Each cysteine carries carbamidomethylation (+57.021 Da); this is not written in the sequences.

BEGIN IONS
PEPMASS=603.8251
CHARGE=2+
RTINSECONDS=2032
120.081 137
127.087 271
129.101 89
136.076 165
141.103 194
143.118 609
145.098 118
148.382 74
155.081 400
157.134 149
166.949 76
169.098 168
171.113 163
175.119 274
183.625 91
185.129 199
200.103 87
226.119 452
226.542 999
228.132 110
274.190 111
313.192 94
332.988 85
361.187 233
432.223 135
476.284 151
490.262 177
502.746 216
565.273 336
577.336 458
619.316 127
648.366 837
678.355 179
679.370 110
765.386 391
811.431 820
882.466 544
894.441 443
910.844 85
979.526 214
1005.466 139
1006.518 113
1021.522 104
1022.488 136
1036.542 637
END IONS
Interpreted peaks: y1 +R 175.119, y4 +STI 476.284, y5 +T 577.336, y6 +A 648.366, y7 +Y 811.431, y8 +A 882.466, y9 +P 979.526, y9^2 490.262, y10 +G 1036.542, b2 +AV 171.113, b3 +G 228.132, a2 143.118, int GP-CO 127.087, int PA-CO 141.103, int GP 155.081, int PA 169.098, int GPA 226.119, immonium Y 136.076
Peptide call: AVGPAYATSTIR (very high, 99%)
PTMs: none
Formula: C53H87N15O17
Precursor mass error: -4.0 ppm
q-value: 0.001
Protein: Ribosomal eL28/Mak16 domain-containing protein (FOMPIDRAFT_1024274, S8E3R2)
Residues: 73-84
Order not shown by the fragments: A1-V2, S9-I11

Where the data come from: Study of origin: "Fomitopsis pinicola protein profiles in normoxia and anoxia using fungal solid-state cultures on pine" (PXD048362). The sample under study is from Fomitopsis pinicola. Proteolysis was carried out with trypsin. For these measurements the instrument was Orbitrap Exploris 480.